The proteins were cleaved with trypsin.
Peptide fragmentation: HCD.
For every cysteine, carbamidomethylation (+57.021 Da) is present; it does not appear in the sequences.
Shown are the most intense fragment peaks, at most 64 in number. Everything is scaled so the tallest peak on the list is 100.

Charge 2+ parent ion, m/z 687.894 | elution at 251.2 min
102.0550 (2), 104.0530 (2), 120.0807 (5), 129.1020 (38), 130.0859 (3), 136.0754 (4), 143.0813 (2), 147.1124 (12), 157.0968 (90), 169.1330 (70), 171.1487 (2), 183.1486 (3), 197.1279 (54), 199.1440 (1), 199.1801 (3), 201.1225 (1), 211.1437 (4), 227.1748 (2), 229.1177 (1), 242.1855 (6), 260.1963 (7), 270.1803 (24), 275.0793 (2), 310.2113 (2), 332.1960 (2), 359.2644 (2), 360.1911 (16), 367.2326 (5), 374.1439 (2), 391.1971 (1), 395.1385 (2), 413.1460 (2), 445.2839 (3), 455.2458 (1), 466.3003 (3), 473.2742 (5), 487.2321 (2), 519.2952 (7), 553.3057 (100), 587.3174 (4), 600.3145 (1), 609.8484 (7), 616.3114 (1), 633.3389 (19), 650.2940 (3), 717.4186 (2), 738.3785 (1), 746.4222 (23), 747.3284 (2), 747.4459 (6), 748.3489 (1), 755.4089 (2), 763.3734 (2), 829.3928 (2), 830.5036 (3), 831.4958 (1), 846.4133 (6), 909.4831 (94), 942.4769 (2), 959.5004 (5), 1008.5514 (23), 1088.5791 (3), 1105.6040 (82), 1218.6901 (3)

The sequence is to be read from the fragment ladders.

The precursor sits at m/z 687.894 with charge 2+, so the neutral mass is 1373.773 Da.

Reading the y ions from the C-terminus, with water plus a proton (19.018) as the start:
y1 147.1124: +128.0946 = K
y2 260.1963: +113.0839 = L/I
y3 359.2644: +99.0681 = V
y4 519.2952: +160.0308 = C(+57.02)
y5 633.3389: +114.0437 = N
y6 746.4222: +113.0833 = L/I
y7 909.4831: +163.0609 = Y
y8 1008.5514: +99.0683 = V
y9 1105.6040: +97.0526 = P
y10 1218.6901: +113.0861 = L/I
MH+ exceeds the last y ion by 156.09, corresponding to a gap that could be R, or G + V

The b-ion series, read from the N-terminus, with a start of 1.007 (one proton):
b 157.0968: +156.0895 = a gap that could be R, or G + V
b 270.1803: +113.0835 = L/I
b 367.2326: +97.0523 = P
b 466.3003: +99.0677 = V

Sequence with mass gaps: [156.0895]LPVYLNCVLK. Mass does not tell L from I, so L stands for either.

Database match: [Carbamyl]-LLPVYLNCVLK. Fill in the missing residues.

156.0895 = [Carbamyl]-L (calculated 156.090)
Whole peptide: calculated 1373.774 Da, measured 1373.773.

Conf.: very strong, 99%
Peak assignments: 147.1124 y1 | 260.1963 y2 | 359.2644 y3 | 519.2952 y4 | 633.3389 y5 | 746.4222 y6 | 909.4831 y7 | 455.2458 y7 2+ | 1008.5514 y8 | 1105.6040 y9 | 553.3057 y9 2+ | 1218.6901 y10 | 609.8484 y10 2+ | 157.0968 b1 | 270.1803 b2 | 367.2326 b3 | 466.3003 b4 | 130.0859 y1-NH3 | 616.3114 y5-NH3 | 1088.5791 y9-NH3 | 129.1020 a1 | 242.1855 a2 | 169.1330 int(PV-CO) | 183.1486 int(LP-CO) | 197.1279 int(PV) | 211.1437 int(LP) | 275.0793 int(NC) | 310.2113 int(LPV) | 360.1911 int(PVY) | 391.1971 int(YLN) | 473.2742 int(LPVY) | 487.2321 int(LNCV) | 587.3174 int(PVYLN) | 136.0754 imm. Y